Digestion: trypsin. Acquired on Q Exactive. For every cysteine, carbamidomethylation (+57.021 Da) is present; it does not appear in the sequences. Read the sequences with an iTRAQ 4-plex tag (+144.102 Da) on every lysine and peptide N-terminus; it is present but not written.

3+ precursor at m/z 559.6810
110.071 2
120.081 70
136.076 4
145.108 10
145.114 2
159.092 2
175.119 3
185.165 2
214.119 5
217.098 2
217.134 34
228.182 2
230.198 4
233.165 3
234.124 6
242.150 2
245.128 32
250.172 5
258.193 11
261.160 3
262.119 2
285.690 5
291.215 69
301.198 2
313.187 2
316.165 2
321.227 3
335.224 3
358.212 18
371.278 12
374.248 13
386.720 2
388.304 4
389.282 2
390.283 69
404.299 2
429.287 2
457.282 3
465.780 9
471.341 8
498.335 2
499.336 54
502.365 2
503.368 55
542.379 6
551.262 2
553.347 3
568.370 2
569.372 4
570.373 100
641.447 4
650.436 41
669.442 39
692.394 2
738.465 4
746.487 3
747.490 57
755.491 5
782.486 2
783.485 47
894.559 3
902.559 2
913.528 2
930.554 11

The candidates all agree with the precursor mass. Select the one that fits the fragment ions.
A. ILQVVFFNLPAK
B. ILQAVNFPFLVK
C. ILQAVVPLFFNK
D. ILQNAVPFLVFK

B (ILQAVNFPFLVK). The b and y ion matches total 4 for A, 14 for B, 6 for C and 7 for D.

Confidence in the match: confident, 99%
Explained peaks:
- 120.081: immonium F
- 145.108: whole tag
- 214.119: int VN
- 217.134: int FP-CO
- 230.198: a1
- 233.165: int FL-CO
- 234.124: int NF-CO
- 242.150: int LQ
- 245.128: int FP
- 258.193: b1
- 261.160: int FL
- 262.119: int NF
- 291.215: y1
- 313.187: int LQA
- 358.212: int PFL
- 371.278: b2
- 374.248: y5^2
- 390.283: y2
- 457.282: int PFLV
- 471.341: a3
- 499.336: b3
- 503.368: y3
- 542.379: a4
- 553.347: b4-NH3
- 570.373: b4
- 641.447: a5
- 650.436: y4
- 669.442: b5
- 747.490: y5
- 755.491: a6
- 783.485: b6
- 894.559: y6
- 902.559: a7
- 913.528: b7-NH3
- 930.554: b7